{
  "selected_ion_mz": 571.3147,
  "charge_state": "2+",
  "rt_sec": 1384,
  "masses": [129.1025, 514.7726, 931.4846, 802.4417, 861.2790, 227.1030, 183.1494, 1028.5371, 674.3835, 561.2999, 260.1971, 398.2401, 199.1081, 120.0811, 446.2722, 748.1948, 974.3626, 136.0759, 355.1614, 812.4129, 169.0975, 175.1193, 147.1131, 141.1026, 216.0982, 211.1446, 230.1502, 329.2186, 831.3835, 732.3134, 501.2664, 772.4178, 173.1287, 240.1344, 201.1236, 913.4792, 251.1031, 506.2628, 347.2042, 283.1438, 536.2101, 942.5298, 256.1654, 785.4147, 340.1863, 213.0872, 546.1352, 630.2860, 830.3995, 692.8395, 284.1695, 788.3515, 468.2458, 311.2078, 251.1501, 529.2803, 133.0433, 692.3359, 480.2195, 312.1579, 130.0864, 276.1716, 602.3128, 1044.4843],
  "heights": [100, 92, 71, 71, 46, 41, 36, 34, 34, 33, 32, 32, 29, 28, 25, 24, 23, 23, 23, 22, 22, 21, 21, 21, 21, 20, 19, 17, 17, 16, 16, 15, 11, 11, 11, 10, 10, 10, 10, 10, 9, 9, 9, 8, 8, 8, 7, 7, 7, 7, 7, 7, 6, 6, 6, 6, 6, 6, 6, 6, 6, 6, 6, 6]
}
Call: IPEQLDVTAR
P(correct): 99%
Calculated mass: 1140.6139 Da | Error: +0.8 ppm | Matched intensity: 40% | Bond coverage: 8 of 9 | Species: Homo sapiens | Measured neutral mass: 1140.615 Da | Order not fixed by the main ion series: T8-A9
Peaks accounted for: y(1) at 175.1193; a(2) at 183.1494; b(2) at 211.1446; b(3) at 340.1863; y(3) at 347.2042; PEQ internal at 355.1614; y(4) at 446.2722; b(4) at 468.2458; y(9)-17^2 at 506.2628; y(9)^2 at 514.7726; y(5) at 561.2999; y(6) at 674.3835; y(7)-17 at 785.4147; y(7) at 802.4417; y(8)-18 at 913.4792; y(8) at 931.4846; y(9) at 1028.5371

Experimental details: Organism(s): Homo sapiens. The study characterises the protein content of stress granules in a neural human cell model carrying wild-type FUS or the ALS-linked FUS P525L mutant. Stress granules induced by arsenite were immunoprecipitated through GFP-tagged G3BP1, with beads-only controls, in triplicate. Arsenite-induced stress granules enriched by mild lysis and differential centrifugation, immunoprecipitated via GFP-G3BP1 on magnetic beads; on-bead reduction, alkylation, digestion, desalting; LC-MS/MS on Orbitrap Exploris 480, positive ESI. Sample conditions: material: stress granule immunoprecipitate; genotype: FUS wild type; treatment: anti-GFP pull-down (GFP-G3BP1); stress: sodium arsenite 0.5 mM. The proteins underwent trypsin digestion. Note that the data were acquired on Orbitrap Exploris 480 with HCD fragmentation.